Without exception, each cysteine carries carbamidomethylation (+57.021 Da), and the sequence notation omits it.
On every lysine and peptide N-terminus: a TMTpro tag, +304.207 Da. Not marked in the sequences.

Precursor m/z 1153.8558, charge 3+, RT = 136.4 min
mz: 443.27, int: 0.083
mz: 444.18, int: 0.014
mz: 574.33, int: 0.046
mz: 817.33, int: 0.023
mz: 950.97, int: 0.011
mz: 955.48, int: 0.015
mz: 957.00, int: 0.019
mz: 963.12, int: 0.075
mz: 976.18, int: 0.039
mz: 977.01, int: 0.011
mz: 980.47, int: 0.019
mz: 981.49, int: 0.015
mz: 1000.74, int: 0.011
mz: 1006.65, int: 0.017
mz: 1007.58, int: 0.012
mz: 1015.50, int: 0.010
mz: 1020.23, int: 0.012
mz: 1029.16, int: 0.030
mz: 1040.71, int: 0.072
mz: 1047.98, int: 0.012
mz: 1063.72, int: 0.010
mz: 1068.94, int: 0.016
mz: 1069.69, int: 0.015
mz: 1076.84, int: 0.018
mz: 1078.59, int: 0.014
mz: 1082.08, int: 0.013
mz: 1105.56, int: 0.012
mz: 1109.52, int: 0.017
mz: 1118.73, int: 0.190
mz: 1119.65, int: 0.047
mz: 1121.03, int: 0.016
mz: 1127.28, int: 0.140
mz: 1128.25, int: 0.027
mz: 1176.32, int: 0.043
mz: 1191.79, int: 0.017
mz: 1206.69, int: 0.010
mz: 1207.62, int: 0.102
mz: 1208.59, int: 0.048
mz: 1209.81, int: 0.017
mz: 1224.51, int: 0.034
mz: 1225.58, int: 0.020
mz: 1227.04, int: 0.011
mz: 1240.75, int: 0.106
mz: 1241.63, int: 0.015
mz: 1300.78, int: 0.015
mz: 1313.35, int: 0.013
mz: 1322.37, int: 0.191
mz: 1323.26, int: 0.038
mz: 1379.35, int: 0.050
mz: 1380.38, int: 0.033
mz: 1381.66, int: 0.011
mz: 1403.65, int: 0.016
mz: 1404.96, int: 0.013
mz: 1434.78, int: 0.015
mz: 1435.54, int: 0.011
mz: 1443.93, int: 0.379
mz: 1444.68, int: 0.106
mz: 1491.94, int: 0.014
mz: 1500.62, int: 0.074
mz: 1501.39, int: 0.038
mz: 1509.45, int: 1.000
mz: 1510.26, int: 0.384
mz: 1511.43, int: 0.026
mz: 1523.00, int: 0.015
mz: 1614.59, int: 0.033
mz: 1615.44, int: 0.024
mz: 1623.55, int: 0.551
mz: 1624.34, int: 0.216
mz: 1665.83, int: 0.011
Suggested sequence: CLDANEAEPVFDEREGVDEYNEMPMPV (almost certain, 99%)
PTMs: only the fixed ones
Molecular formula: C141[13C]7H224N34[15N]2O53S3
Theoretical neutral mass: 3458.5277 Da
Mass error: +5.2 ppm
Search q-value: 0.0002
Protein match: Anion exchange protein 2 (SLC4A2, P04920)
Residues: 1215-1241
Organism: Homo sapiens
Peak labels:
443.27: y4
574.33: y5
817.33: y7
1224.51: y10
1029.16: y17 2+
1127.28: y19 2+
1207.62: b8
976.18: b14 2+
1040.71: b15 2+
1118.73: b17 2+
1176.32: b18 2+
1240.75: b19 2+
1322.37: b20 2+
1379.35: b21 2+
1443.93: b22 2+
1509.45: b23 2+
1623.55: b25 2+
444.18: y4 isotope
1208.59: b8 isotope
1225.58: y10 isotope

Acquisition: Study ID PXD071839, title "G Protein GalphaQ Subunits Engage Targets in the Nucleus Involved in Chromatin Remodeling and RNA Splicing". Organism: Homo sapiens. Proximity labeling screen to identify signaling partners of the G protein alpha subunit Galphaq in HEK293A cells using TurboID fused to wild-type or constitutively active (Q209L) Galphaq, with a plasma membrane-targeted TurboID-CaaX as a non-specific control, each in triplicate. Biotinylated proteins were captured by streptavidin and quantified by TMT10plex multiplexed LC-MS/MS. The sample: strain: HEK293A; material: cells; extract: streptavidin pulldown of biotinylated proteins; multiplexed conditions: Galphaq(Q209L)-TurboID, Galphaq(wild type)-TurboID, TurboID-CaaX control. Cleaved with trypsin. Peptides were fragmented with CID and the spectra were recorded on Orbitrap Fusion. Fragment tolerance: 0.5 m/z.